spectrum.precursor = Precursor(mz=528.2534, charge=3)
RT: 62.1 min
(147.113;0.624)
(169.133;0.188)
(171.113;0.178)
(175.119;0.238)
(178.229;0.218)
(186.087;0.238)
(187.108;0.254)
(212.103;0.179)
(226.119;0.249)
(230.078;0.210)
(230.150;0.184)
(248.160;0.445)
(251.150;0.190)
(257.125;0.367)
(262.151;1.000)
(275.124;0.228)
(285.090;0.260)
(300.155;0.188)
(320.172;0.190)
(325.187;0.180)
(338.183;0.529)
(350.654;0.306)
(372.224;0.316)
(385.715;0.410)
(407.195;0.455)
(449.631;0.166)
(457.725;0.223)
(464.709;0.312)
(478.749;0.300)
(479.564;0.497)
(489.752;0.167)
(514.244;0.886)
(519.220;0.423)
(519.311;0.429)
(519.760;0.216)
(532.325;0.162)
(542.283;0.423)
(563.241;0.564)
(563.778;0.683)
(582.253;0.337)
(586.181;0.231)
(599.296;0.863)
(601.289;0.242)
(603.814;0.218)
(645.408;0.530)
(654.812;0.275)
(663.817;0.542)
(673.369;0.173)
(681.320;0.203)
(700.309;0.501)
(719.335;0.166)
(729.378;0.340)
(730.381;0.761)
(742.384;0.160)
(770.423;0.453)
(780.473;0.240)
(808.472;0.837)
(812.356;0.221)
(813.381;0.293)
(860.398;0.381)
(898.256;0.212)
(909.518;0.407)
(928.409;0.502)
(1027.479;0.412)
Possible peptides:
1. AGQEAVVDLHADDSR - 99%
Mods: none; Calculated mass: 1581.7383 Da; Precursor mass error: +0.0 ppm; Share of listed intensity explained: 35%; Bond coverage: 10 of 14; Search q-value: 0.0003; From protein: Apoptotic chromatin condensation inducer in the nucleus (Acin1, Q9JIX8); Location: 882-896; Order not fixed by the main ion series: A1-Q3, A11-D13
Matched peaks:
(147.113;0.624) n/a
(169.133;0.188) n/a
(171.113;0.178) n/a
(175.119;0.238) y1
(178.229;0.218) n/a
(186.087;0.238) n/a
(187.108;0.254) n/a
(212.103;0.179) n/a
(226.119;0.249) n/a
(230.078;0.210) n/a
(230.150;0.184) n/a
(248.160;0.445) n/a
(251.150;0.190) n/a
(257.125;0.367) b3
(262.151;1.000) y2
(275.124;0.228) n/a
(285.090;0.260) n/a
(300.155;0.188) internal EAV
(320.172;0.190) n/a
(325.187;0.180) n/a
(338.183;0.529) n/a
(350.654;0.306) y6^2+
(372.224;0.316) n/a
(385.715;0.410) n/a
(407.195;0.455) y7^2+
(449.631;0.166) n/a
(457.725;0.223) n/a
(464.709;0.312) y8^2+
(478.749;0.300) n/a
(479.564;0.497) n/a
(489.752;0.167) n/a
(514.244;0.886) y9^2+
(519.220;0.423) n/a
(519.311;0.429) n/a
(519.760;0.216) n/a
(532.325;0.162) n/a
(542.283;0.423) n/a
(563.241;0.564) y5
(563.778;0.683) y10^2+
(582.253;0.337) n/a
(586.181;0.231) n/a
(599.296;0.863) y11^2+
(601.289;0.242) n/a
(603.814;0.218) n/a
(645.408;0.530) n/a
(654.812;0.275) y12-18^2+
(663.817;0.542) y12^2+
(673.369;0.173) n/a
(681.320;0.203) n/a
(700.309;0.501) n/a
(719.335;0.166) y13-17^2+
(729.378;0.340) n/a
(730.381;0.761) n/a
(742.384;0.160) n/a
(770.423;0.453) n/a
(780.473;0.240) n/a
(808.472;0.837) n/a
(812.356;0.221) n/a
(813.381;0.293) y7
(860.398;0.381) n/a
(898.256;0.212) n/a
(909.518;0.407) n/a
(928.409;0.502) y8
(1027.479;0.412) y9

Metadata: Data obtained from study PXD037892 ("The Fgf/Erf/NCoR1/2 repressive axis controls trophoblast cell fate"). Sample organism: Mus musculus. Protein digestion was performed with trypsin. Fragmentation mode: HCD.